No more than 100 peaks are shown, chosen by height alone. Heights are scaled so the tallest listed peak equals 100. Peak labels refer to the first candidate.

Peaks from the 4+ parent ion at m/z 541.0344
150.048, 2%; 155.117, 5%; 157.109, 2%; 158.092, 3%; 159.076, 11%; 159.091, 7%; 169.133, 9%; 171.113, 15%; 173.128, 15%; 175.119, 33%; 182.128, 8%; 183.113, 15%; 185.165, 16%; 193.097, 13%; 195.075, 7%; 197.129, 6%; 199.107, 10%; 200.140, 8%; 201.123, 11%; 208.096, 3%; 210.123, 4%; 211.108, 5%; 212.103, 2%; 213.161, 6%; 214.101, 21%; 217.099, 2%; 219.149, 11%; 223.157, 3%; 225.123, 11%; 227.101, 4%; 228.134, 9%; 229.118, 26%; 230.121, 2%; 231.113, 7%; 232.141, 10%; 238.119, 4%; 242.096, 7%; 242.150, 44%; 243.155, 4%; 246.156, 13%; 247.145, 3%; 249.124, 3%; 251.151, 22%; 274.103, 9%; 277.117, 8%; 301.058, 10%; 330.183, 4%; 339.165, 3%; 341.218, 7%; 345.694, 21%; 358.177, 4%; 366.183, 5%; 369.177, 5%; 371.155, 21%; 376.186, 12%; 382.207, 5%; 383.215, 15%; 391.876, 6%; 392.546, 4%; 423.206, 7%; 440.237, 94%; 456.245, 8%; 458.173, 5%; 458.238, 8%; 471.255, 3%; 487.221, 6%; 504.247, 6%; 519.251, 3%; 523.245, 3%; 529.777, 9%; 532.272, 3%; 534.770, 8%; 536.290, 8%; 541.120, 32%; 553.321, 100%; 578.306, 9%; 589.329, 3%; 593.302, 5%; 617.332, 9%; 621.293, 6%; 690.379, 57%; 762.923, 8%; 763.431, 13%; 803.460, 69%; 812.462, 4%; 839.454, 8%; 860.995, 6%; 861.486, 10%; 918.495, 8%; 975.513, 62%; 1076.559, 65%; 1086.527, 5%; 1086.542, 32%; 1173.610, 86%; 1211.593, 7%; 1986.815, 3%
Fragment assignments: y1 = 175.119 | y2 = 246.156 | y3 = 383.215 | y4 = 440.237 | y5 = 553.321 | y6 = 690.379 | y6++ = 345.694 | y7 = 803.460 | y8 = 918.495 | y9 = 975.513 | y10 = 1076.559 | y11 = 1173.610 | y11+++ = 391.876 | b2 = 242.150 | b3 = 341.218 | b5 = 617.332 | y1-H2O = 157.109 | y1-NH3 = 158.092 | y4-NH3 = 423.206 | y5-NH3 = 536.290 | y10-H2O++ = 529.777 | y11-H2O++ = 578.306 | b2-NH3 = 225.123 | SA internal = 159.076 | LG internal = 171.113 | PT internal = 199.107 | QV-CO internal = 200.140 | VE-CO internal = 201.123 | VE-H2O internal = 211.108 | NP internal = 212.103 | FV-CO internal = 219.149 | LH-CO internal = 223.157 | QV internal = 228.134 | VE internal = 229.118 | FV internal = 247.145 | EF-CO internal = 249.124 | LH internal = 251.151 | TGD internal = 274.103 | EF internal = 277.117 | VEF-H2O internal = 358.177 | PTGD internal = 371.155 | VEF internal = 376.186 | QVEF internal = 504.247 | VE internal M+1 = 230.121 | b2 M+1 = 243.155
Suggested sequence: IQVEFVSANPTGDLHLGHAR (99%)
Elemental formula: C95H149N29O29; Calculated monoisotopic mass: 2160.1076 Da; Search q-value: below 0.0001; Protein's organism: Priestia megaterium; Observed mass: 2160.108 Da; Order taken from the database: I1-Q2, E4-F5, V6-N9

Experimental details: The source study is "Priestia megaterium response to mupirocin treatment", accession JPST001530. The sample material stems from Priestia megaterium NBRC 15308 = ATCC 14581. Sample details: strain: NBRC 15308 (ATCC 14581). Protein digestion was performed with trypsin. Instrument = Q Exactive.